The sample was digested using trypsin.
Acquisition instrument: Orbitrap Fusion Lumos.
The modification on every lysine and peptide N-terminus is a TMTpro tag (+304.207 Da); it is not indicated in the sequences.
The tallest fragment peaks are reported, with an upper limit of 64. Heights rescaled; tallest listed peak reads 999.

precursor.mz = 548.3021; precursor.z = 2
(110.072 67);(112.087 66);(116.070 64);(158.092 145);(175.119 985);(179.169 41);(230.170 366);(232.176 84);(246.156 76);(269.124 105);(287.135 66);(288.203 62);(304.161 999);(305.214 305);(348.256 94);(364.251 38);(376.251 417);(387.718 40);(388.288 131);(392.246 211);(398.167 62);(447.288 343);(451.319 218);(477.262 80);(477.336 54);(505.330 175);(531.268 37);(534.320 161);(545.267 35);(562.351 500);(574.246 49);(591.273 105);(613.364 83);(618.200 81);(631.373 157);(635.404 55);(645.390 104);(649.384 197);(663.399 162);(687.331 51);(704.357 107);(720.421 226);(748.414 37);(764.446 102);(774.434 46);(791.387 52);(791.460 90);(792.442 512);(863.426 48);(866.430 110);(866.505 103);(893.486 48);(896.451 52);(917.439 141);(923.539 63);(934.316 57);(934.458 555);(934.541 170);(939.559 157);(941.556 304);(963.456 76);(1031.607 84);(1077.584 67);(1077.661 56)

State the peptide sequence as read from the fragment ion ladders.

The 2+ precursor ion, m/z 548.3021, has neutral mass 1094.590 Da.

Beginning at water plus a proton (19.018), read the y ions from the C-terminus:
y1 175.119: +156.101 = R
y2 304.161: +129.042 = E
y 591.273: +287.112 = a gap that could be T + W
y 704.357: +113.084 = L/I
The gap from the last y ion to the whole peptide (MH+) is 391.24, which corresponds to S with the terminal +304.21

The b series goes from the N-terminus, and its starting value is a proton (1.007):
b1 392.246: +391.239 = S with the terminal +304.21
b2 505.330: +113.084 = L/I
b3 562.351: +57.021 = G
b4 663.399: +101.048 = T
b5 792.442: +129.043 = E
Last b -> MH+ - H2O (whole peptide): 285.14 = a gap that could be E + R, or V + W

This spectrum was matched to SIGTEER, which has a computed mass of 1094.589 Da. The steps do not tell L from I, so the letters chosen there are not shown by the ladders.

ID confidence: 0.90
Runners-up: SLGTEER, 0.05
Ions assigned, assuming the first:
* 175.119 = y1
* 304.161 = y2
* 591.273 = y5
* 704.357 = y6
* 392.246 = b1
* 505.330 = b2
* 562.351 = b3
* 663.399 = b4
* 792.442 = b5
* 158.092 = y1-NH3
* 287.135 = y2-NH3
* 574.246 = y5-NH3
* 687.331 = y6-NH3
* 645.390 = b4-H2O
* 774.434 = b5-H2O
* 364.251 = a1
* 477.336 = a2
* 635.404 = a4
* 764.446 = a5
* 112.087 = imm R-NH3
* 305.214 = cleaved tag